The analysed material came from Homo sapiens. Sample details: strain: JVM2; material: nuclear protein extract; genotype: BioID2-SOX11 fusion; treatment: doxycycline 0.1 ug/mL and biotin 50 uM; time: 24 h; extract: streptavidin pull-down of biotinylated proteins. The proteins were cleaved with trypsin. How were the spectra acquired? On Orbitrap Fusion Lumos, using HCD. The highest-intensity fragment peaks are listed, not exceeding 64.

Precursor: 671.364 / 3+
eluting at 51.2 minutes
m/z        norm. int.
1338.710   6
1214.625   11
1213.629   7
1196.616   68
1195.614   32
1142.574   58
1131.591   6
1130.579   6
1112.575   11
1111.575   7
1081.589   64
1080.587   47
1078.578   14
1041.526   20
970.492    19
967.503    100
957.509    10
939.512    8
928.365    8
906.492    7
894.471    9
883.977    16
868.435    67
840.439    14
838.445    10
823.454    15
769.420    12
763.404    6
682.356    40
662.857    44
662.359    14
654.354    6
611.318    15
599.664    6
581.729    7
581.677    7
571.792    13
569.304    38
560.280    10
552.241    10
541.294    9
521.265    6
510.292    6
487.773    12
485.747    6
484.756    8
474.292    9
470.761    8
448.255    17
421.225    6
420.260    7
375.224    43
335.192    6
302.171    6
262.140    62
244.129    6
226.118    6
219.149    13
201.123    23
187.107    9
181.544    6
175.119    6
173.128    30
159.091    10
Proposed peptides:
* VFGALK(+58.01)GAVDGGLSIPHSTK	0.35
* something else	0.65
Marked peaks: a2 at 219.149; y3 at 335.192; y5 at 569.304; y7 at 769.420; y11 at 1111.575; b12-H2O at 1112.575; b12 at 1130.579; b12 M+1 at 1131.591; y14 at 1338.710